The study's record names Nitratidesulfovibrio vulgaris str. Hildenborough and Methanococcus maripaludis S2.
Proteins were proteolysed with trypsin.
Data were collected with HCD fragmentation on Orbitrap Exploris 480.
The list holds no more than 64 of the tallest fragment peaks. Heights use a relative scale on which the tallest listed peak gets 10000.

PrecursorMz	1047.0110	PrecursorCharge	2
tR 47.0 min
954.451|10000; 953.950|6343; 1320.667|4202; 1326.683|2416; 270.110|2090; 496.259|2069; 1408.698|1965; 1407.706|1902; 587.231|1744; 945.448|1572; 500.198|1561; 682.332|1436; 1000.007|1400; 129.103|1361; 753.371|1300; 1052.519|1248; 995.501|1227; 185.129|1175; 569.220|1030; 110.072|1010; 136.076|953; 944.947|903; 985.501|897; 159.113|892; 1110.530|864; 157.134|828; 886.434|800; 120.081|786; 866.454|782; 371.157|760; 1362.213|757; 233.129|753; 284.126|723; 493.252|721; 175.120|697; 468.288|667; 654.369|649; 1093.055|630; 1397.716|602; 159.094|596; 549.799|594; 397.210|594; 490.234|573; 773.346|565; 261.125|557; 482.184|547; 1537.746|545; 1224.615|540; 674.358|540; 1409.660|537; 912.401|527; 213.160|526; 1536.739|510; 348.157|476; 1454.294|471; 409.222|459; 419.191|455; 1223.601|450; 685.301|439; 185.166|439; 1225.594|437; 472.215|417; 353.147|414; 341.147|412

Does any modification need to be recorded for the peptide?
No, none to report.

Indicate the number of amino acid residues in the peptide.
Length: 19 residues.

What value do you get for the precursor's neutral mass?
2092.007 Da, where the mass equals 2 times (m/z − 1.00728).

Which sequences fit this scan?
SVPGDTESPLDELAWSFSR (confidence 90%)

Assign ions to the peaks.
175.120,y(1)
409.222,y(3)
496.259,y(4)
682.332,y(5)
753.371,y(6)
866.454,y(7)
995.501,y(8)
1110.530,y(9)
1223.601,y(10)
1320.667,y(11)
1407.706,y(12)
1536.739,y(13)
953.950,y(17)^2
944.947,y(17)-18^2
159.113,a(2)
270.110,int. PGD
371.157,int. PGDT
500.198,int. PGDTE
587.231,int. PGDTES
120.081,imm(F)
159.094,imm(W)
945.448,y(17)-18^2 isotope
954.451,y(17)^2 isotope
1408.698,y(12) isotope
1537.746,y(13) isotope